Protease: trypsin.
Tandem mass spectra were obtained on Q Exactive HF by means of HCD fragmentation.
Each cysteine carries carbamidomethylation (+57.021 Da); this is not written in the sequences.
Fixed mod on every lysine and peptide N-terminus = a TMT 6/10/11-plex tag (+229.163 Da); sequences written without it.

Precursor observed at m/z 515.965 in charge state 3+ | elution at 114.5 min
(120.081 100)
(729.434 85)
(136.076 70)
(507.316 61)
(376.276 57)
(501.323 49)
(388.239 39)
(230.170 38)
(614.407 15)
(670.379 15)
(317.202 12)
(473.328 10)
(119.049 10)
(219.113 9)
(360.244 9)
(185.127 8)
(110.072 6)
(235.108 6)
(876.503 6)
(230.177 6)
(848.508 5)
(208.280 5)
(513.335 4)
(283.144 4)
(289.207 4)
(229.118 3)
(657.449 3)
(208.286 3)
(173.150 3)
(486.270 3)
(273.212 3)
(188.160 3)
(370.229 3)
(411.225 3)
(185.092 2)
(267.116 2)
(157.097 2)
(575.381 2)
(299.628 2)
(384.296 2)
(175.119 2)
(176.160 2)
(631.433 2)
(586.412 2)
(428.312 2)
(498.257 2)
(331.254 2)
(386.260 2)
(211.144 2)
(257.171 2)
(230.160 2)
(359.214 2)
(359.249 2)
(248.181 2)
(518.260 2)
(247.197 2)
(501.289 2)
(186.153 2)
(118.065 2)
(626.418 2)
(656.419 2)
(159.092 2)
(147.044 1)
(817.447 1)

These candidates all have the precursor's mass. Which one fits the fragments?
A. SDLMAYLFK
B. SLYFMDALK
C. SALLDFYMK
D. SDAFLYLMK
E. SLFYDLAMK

SALLDFYMK, listed as C.

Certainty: 0.99
What each peak is:
mz,ion
376.276,y1
507.316,y2
670.379,y3
817.447,y4
317.202,b1
388.239,b2
501.323,b3
614.407,b4
729.434,b5
876.503,b6
359.249,y1-NH3
370.229,b2-H2O
289.207,a1
360.244,a2
473.328,a3
586.412,a4
848.508,a6
185.127,internal AL
229.118,internal LD
120.081,Imm-F
136.076,Imm-Y
230.170,cleaved tag